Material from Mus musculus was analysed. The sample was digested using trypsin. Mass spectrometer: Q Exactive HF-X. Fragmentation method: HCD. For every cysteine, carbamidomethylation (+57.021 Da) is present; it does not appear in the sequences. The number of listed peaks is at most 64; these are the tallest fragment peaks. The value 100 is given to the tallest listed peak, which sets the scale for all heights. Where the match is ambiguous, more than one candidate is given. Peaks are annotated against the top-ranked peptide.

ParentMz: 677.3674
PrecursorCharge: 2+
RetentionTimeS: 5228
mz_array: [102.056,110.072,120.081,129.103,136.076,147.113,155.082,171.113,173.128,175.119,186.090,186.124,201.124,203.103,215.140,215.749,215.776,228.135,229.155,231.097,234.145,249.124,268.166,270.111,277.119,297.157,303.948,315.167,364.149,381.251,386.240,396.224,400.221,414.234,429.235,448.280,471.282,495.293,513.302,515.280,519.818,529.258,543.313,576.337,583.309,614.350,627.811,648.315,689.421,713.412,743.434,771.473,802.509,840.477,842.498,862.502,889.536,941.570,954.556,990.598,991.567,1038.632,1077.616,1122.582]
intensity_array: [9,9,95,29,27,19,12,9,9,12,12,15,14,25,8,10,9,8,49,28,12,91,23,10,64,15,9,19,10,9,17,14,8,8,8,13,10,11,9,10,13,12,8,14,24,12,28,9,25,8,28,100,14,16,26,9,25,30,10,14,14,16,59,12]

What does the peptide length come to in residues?
It contains 12 residues.

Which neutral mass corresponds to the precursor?
1352.720 Da, from (m/z − 1.00728) × 2.

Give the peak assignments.
| m/z | ion |
|---|---|
| 102.06 | E immonium |
| 120.08 | F immonium |
| 129.10 | y1-H2O |
| 147.11 | y1 |
| 234.15 | y2 |
| 249.12 | a2 |
| 277.12 | b2 |
| 364.15 | b3 |
| 448.28 | y4 |
| 576.34 | y5 |
| 689.42 | y6 |
| 802.51 | y7 |
| 889.54 | y8 |
| 1077.62 | y10 |

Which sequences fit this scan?
FESTSILQTLSK (prob. 99%)
Looks chimeric with: LGGSVVVSLEGKPL (2+), giving b2 171.11, b3 228.14, y2 229.16, b4 315.17, b5 414.23, b6 513.30, y5 543.31, y7 743.43, y8 842.50, y9 941.57